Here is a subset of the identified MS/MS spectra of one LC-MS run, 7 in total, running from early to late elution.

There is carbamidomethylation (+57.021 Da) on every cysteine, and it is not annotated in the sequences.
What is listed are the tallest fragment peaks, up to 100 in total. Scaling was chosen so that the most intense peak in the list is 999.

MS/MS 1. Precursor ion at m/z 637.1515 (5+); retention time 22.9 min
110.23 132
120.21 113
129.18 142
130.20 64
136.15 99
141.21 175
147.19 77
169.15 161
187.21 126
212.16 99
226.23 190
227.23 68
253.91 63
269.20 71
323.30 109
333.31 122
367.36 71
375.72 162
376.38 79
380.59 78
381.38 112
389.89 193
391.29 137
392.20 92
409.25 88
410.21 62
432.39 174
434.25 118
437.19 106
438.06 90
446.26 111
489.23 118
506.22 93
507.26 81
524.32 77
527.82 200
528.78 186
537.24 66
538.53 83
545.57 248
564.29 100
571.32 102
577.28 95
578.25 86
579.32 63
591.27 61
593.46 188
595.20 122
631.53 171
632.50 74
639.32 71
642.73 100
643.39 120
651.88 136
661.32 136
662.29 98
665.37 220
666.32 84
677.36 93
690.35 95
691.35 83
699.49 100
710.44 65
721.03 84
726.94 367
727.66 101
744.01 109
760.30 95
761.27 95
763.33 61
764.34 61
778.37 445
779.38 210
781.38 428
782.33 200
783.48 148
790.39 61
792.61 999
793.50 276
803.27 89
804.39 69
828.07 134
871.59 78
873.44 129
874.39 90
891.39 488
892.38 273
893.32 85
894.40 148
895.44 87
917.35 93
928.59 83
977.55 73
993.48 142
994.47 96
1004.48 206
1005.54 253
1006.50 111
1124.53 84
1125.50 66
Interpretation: TIGHQQLIIPAGPNSAPPQHMVIPLHTSVK
Probability correct: 99%
Close rivals: none found
PTMs: none
Interpreted peaks:
269.20 b5 2+
333.31 b6 2+ or y3
434.25 y4
446.26 b8 2+
537.24 b5
571.32 y5
726.94 y21 3+
744.01 y13 2+
760.30 b7-H2O
761.27 b7-NH3
763.33 y7-H2O
778.37 b7
779.38 b7 iso1
781.38 y7
782.33 y7 iso1
792.61 y14 2+
828.07 y15 2+
871.59 y16 2+
873.44 b8-H2O
891.39 b8
892.38 b8 iso1
894.40 y8
895.44 y8 iso1
928.59 y17 2+
993.48 y9
994.47 y9 iso1
1004.48 b9
1005.54 y19 2+
1124.53 y10
1125.50 y10 iso1

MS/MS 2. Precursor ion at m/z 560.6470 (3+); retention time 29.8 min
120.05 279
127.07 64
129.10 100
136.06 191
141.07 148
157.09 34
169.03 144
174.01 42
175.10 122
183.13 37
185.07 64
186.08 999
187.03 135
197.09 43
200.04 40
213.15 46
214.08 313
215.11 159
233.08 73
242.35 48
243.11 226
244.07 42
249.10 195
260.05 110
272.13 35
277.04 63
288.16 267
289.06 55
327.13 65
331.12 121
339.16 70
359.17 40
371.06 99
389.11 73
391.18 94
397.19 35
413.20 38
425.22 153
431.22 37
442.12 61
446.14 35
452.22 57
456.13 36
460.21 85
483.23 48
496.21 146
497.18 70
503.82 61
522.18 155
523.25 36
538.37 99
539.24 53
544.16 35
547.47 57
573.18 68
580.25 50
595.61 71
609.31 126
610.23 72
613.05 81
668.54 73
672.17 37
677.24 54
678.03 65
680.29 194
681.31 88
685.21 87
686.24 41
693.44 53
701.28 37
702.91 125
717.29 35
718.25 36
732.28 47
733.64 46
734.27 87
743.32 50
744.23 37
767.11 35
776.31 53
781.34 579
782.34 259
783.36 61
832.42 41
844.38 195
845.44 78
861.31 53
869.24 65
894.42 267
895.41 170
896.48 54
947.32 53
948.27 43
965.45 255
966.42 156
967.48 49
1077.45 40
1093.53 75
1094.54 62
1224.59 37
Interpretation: NVIEMQAITALAHLR
Probability correct: 99%
Close rivals: none found
PTMs: none
Interpreted peaks:
175.10 y1
186.08 a2
214.08 b2
288.16 y2
327.13 b3
391.18 y7 2+
425.22 y3
456.13 b4
483.23 y9 2+
496.21 y4
538.37 y10-H2O 2+
609.31 y5
613.05 y11 2+
680.29 y6
681.31 y6 iso1
734.27 y13 2+
781.34 y7
782.34 y7 iso1
894.42 y8
895.41 y8 iso1
965.45 y9
966.42 y9 iso1
1093.53 y10
1094.54 y10 iso1
1224.59 y11

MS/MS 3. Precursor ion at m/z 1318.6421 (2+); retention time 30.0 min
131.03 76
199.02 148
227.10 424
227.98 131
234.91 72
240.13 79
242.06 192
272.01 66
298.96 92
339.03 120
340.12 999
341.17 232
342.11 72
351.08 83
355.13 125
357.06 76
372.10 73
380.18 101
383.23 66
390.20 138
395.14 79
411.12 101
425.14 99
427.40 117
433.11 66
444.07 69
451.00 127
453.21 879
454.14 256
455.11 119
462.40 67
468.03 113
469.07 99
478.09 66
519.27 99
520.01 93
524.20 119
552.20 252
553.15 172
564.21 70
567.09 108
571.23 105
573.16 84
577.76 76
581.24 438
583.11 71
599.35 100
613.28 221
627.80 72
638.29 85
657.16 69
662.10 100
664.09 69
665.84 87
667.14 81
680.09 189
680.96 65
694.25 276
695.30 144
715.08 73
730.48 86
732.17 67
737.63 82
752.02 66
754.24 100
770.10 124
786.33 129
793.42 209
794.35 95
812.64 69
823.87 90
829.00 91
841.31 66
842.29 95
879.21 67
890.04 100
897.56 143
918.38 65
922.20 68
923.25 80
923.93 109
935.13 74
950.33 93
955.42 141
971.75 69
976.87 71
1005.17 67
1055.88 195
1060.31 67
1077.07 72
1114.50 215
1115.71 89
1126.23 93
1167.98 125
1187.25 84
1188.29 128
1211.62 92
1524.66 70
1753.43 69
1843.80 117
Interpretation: LQPEIIVPCIDDEPQQLEDEQK
Probability correct: 90%
Close rivals: none found
PTMs: only the fixed ones
Interpreted peaks:
242.06 b2
339.03 b3
468.03 b4
519.27 y4
564.21 b5-NH3
581.24 b5
694.25 b6
695.30 b6 iso1
793.42 b7
794.35 b7 iso1
1114.50 y9
1843.80 y15

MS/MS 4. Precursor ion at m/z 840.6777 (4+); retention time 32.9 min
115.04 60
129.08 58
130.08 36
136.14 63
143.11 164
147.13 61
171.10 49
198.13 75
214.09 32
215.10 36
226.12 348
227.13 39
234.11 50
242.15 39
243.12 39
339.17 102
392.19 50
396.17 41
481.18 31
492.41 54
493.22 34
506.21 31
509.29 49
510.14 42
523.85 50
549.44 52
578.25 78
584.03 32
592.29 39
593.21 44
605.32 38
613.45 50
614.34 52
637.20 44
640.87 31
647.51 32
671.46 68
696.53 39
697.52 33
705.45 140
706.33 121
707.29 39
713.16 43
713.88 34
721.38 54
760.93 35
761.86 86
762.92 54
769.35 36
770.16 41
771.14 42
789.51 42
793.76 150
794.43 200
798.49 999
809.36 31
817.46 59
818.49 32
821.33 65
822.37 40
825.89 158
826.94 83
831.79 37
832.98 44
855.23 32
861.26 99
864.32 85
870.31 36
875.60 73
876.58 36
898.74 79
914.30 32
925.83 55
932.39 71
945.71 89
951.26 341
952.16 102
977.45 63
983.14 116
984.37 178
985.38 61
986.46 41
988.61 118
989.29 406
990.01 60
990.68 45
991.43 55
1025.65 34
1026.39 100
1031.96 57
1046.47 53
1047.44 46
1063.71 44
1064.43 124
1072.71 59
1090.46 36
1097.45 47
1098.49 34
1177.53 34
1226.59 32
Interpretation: GLPQLGTLGAGNHYAEIQVVDEIYDKWSASK
Probability correct: 98%
Close rivals: none found
PTMs: none
Interpreted peaks:
136.14 imm Y
143.11 a2
147.13 y1
171.10 b2
234.11 y2
392.19 y4
396.17 b4
509.29 b5
578.25 y5
821.33 y7
822.37 y7 iso1
951.26 y26 3+
984.37 y8
985.38 y8 iso1
989.29 y27 3+
1097.45 y9
1098.49 y9 iso1

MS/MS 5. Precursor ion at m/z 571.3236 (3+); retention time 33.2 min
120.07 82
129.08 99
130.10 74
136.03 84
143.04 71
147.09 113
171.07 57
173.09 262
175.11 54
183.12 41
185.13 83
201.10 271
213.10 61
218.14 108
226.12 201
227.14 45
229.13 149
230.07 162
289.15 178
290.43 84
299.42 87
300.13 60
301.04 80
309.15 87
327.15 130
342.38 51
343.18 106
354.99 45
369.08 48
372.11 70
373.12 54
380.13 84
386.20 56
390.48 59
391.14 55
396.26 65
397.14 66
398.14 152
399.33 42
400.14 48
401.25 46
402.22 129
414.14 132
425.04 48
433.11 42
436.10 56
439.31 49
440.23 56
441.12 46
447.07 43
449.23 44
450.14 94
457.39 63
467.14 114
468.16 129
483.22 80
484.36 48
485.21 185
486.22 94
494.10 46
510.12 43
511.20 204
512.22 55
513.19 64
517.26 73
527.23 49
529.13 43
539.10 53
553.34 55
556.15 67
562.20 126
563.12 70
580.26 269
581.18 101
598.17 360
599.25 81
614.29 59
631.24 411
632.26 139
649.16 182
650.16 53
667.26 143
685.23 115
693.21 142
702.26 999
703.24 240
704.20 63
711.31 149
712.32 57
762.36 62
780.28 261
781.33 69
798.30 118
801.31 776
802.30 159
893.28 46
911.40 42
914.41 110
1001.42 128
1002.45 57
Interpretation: ISPQTALSIVANDLAAK
Probability correct: 99%
Close rivals: none found
PTMs: none
Interpreted peaks:
147.09 y1
173.09 a2
201.10 b2
218.14 y2
289.15 y3
398.14 a4
402.22 y4
517.26 y5
527.23 b5
580.26 b6-H2O
598.17 b6 or b12 2+
631.24 y6
632.26 y6 iso1
685.23 y7-NH3
693.21 b7-H2O
702.26 y7
703.24 y7 iso1
711.31 b7
798.30 b8
801.31 y8
802.30 y8 iso1
911.40 b9
914.41 y9
1001.42 y10
1002.45 y10 iso1

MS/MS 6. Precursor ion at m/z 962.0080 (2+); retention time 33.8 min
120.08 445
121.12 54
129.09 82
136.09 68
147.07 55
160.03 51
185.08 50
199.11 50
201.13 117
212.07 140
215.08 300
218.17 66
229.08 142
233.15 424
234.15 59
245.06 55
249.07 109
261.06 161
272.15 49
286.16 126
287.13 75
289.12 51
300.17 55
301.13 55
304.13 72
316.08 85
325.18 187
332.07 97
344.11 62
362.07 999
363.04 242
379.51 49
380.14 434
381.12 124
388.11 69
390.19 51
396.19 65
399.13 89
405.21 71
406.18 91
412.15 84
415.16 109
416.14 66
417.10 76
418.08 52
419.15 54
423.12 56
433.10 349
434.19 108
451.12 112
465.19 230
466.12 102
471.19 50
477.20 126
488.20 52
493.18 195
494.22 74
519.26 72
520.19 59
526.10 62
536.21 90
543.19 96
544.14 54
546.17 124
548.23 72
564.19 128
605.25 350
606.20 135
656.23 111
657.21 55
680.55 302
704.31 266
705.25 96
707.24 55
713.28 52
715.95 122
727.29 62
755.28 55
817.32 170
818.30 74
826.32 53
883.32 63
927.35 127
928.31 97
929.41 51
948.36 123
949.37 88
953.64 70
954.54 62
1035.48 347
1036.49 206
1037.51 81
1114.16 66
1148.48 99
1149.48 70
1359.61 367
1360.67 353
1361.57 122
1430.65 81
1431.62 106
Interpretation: MTFIAPNLSMIVGASTAAK
Probability correct: 99%
Close rivals: none found
PTMs: none
Interpreted peaks:
120.08 imm F
129.09 y1-H2O
147.07 y1
201.13 y2-NH3
215.08 b2-H2O
218.17 y2
233.15 b2
272.15 y3-NH3
289.12 y3
362.07 b3-H2O
363.04 b3-H2O iso1
380.14 b3
381.12 b3 iso1
390.19 y4
465.19 a4
477.20 y5
493.18 b4
494.22 b4 iso1
536.21 a5
546.17 b5-H2O
548.23 y6
564.19 b5
605.25 y7
606.20 y7 iso1
680.55 y14 2+
704.31 y8
705.25 y8 iso1
715.95 y15 2+
817.32 y9
818.30 y9 iso1
948.36 y10
949.37 y10 iso1
1035.48 y11
1036.49 y11 iso1
1148.48 y12
1149.48 y12 iso1
1359.61 y14
1360.67 y14 iso1
1430.65 y15

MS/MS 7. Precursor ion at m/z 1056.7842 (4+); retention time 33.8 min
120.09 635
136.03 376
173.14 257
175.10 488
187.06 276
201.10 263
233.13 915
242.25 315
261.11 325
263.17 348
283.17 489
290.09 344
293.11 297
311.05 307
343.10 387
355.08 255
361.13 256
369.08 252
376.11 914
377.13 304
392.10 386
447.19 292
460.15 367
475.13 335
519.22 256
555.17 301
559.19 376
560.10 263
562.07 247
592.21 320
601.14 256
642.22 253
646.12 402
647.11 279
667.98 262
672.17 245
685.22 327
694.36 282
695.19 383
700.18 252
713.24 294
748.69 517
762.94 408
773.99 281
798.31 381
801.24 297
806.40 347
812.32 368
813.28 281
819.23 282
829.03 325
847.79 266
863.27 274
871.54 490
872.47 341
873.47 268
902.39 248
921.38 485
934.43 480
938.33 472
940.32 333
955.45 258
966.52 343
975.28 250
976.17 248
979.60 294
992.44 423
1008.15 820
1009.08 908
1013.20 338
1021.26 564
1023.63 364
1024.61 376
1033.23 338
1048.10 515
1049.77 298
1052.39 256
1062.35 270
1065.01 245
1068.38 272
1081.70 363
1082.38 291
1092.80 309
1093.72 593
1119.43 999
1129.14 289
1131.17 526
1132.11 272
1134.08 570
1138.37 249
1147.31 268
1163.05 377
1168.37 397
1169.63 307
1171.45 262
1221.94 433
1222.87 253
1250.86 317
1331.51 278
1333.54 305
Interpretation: IFDVSGSQLLQLYVVHSAPVNDVAFHPSGHFLLSGSDDR
Probability correct: 99%
Close rivals: none found
PTMs: none
Interpreted peaks:
120.09 imm F
136.03 imm Y
175.10 y1
233.13 a2
261.11 b2
290.09 y2
376.11 b3
377.13 b3 iso1
447.19 a4
475.13 b4
562.07 b5
694.36 y13 2+
975.28 y27 3+
979.60 b18 2+
1008.15 b28 3+
1052.39 prec-H2O 4+
1131.17 y31 3+
1134.08 y21 2+
1169.63 y22 2+
1171.45 b11-NH3
1250.86 y35 3+
1331.51 y25 2+

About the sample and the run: The study's record names Drosophila melanogaster and Homo sapiens. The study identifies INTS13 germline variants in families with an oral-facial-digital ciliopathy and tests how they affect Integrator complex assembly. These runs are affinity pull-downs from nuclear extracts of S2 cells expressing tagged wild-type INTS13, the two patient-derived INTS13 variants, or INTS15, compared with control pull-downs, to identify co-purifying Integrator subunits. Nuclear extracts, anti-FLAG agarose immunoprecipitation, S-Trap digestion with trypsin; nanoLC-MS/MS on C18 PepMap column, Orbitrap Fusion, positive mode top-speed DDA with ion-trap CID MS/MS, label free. Experimental condition: strain: S2. The proteins were cleaved with trypsin. Instrument = Orbitrap Fusion. Fragments were measured at unit resolution, so match them within 0.5 m/z.